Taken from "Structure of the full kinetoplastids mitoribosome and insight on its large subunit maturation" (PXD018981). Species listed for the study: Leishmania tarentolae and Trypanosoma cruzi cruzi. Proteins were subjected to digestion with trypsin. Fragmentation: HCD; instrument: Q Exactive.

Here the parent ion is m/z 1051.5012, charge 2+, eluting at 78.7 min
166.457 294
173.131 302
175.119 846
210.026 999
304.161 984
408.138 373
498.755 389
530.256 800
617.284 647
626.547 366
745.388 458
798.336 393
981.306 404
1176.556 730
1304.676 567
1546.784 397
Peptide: EDYLNYKNSMVKSPEER
Certainty: 99%
Runners-up: none
Elemental formula: C90H140N24O32S | Monoisotopic mass: 2100.9786 Da | Bond coverage: 8 of 16 | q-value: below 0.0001 | From protein: Uncharacterized protein (LtaPh_2809900, A0A640KKK0) | Neutral mass: 2100.988 Da | Order not shown by the fragments: E1-Y3, L4-Y6, N8-V11, P14-E15
Peak labels:
| m/z | ion |
|---|---|
| 175.12 | y1 |
| 304.16 | y2 |
| 408.14 | b3 |
| 530.26 | y4 |
| 617.28 | y5 |
| 745.39 | y6 |
| 798.34 | b6 |
| 1176.56 | y10 |
| 1304.68 | y11 |